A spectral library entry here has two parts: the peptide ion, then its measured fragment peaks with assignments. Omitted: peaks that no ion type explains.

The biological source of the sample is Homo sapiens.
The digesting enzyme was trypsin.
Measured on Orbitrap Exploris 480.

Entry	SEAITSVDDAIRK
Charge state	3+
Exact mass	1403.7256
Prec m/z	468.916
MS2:
102.06, 92 <E immonium>
129.10, 114 <y1-H2O>
147.11, 106 <y1>
157.13, 415 <int AI-CO>
185.13, 198 <int AI>
187.15, 58 <int IT-CO>
189.09, 999 <a2>
215.14, 71 <int IT>
217.08, 758 <b2>
288.12, 263 <b3>
359.20, 48 <y6^2>
373.21, 51 <int AITS>
408.73, 89 <y7^2>
416.30, 50 <y3>
452.25, 221 <y8^2>
462.91, 42 <p-H2O^3>
487.34, 99 <y4>
493.77, 64 <y9-H2O^2>
502.77, 809 <y9^2>
559.32, 311 <y10^2>
585.83, 85 <y11-H2O^2>
594.83, 805 <y11^2>
602.36, 157 <y5>
650.35, 57 <y12-H2O^2>
659.35, 66 <y12^2>
717.39, 467 <y6>
816.46, 209 <y7>
903.49, 320 <y8>
1004.54, 449 <y9>
END
P(correct): 99%